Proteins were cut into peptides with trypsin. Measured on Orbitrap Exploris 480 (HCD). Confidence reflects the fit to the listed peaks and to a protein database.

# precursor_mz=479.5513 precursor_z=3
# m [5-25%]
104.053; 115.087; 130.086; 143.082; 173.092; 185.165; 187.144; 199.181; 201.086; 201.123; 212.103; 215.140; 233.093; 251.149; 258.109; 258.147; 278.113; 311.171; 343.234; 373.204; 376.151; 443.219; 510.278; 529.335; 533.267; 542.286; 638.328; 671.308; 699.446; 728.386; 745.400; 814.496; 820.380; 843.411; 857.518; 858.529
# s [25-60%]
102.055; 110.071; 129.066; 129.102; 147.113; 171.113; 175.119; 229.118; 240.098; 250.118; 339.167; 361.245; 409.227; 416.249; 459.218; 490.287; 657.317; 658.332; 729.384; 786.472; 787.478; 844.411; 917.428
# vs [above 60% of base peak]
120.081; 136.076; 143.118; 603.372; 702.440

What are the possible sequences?
NYGANPYDVMHR [almost certain, 99%]

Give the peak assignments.
175.119 (y1), 443.219 (y3), 542.286 (y4), 657.317 (y5), 820.380 (y6), 917.428 (y7), 459.218 (y7²⁺), 278.113 (b2), 250.118 (a2), 376.151 (int PYD), 104.053 (Imm-M), 110.071 (Imm-H), 136.076 (Imm-Y)
Probable co-eluting peptide: VASGILPTAK, 2+, precursor 478.79. Ions: 147.113 (y1), 171.113 (b2), 258.147 (b3), 416.249 (y4), 529.335 (y5), 786.472 (y8)